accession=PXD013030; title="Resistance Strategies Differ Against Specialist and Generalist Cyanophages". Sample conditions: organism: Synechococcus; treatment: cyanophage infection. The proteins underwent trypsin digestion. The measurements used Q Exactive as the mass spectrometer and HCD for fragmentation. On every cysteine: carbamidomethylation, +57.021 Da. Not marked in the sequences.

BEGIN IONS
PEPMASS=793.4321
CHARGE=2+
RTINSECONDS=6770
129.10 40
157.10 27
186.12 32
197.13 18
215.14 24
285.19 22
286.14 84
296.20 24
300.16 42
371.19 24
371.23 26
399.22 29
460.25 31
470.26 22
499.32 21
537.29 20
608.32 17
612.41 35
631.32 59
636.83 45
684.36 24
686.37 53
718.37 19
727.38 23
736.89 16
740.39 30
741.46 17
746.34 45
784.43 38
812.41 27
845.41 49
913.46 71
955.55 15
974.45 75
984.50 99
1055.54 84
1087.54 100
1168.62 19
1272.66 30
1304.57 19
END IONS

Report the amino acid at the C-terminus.
R = arginine.

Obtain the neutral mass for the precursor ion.
1584.850 Da, i.e. (m/z − 1.00728) × 2.

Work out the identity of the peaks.
460.25	y4+
631.32	y6+
746.34	y7+
845.41	y8+
974.45	y9+
1087.54	y10+
608.32	y11++
1272.66	y12+
636.83	y12++
686.37	y13++
736.89	y14++
215.14	b2+
371.23	b4+
499.32	b5+
612.41	b6+
741.46	b7+
955.55	b9+
197.13	b2-H2O+
296.20	b3-H2O+
784.43	precursor-H2O++
129.10	int(VG-CO)
157.10	int(VG)
186.12	int(GK)
285.19	int(VGK)
286.14	int(PST)

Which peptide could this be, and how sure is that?
* LTVGKLEVDGNPSTR 99%

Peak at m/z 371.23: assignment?
At m/z 371.23: b4+, corresponding to the first 4 residues (LTVG), charge 1+.

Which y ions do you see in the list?
y4, y6, y7, y8, y9, y10, y11, y12, y13 and y14.

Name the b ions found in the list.
b2, b4, b5, b6, b7 and b9.

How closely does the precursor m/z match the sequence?
The calculated m/z equals 793.4308; accordingly, the error equals +1.6 ppm.